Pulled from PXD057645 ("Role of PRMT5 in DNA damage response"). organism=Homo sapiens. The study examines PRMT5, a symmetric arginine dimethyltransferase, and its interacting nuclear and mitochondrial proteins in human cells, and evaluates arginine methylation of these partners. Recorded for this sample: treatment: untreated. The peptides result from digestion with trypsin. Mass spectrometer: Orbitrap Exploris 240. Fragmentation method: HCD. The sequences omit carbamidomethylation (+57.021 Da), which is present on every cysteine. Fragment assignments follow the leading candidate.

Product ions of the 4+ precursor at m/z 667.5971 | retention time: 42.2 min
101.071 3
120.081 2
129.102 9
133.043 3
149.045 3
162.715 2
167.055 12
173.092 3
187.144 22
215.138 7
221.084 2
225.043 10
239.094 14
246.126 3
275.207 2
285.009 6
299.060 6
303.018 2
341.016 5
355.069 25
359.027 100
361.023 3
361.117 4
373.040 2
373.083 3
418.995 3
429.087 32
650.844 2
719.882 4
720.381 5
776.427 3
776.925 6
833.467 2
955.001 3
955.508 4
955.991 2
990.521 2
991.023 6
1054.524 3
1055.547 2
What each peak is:
275.21  y2 +KK
719.88  y14 2+
776.43  y15 2+ +I
955.00  y18 2+ +DEL
990.52  y19 2+ +A
215.14  b2 +TI
129.10  y1-H2O
187.14  a2
133.04  Imm-C(cam)
720.38  y14 2+ isotope
955.51  y18 2+ isotope
Possible sequences:
  TIAECLADELINAAKGSSNSYAIKK [probable]
Chemical formula: C114H191N31O40S | Monoisotopic mass: 2666.3585 Da | Precursor error: +0.3 ppm | Intensity explained: 19% | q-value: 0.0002 | Protein match: Small ribosomal subunit protein uS7 (RPS5, P46782) | Protein positions: 168-192 | Protein's organism: Homo sapiens | Observed mass: 2666.359 Da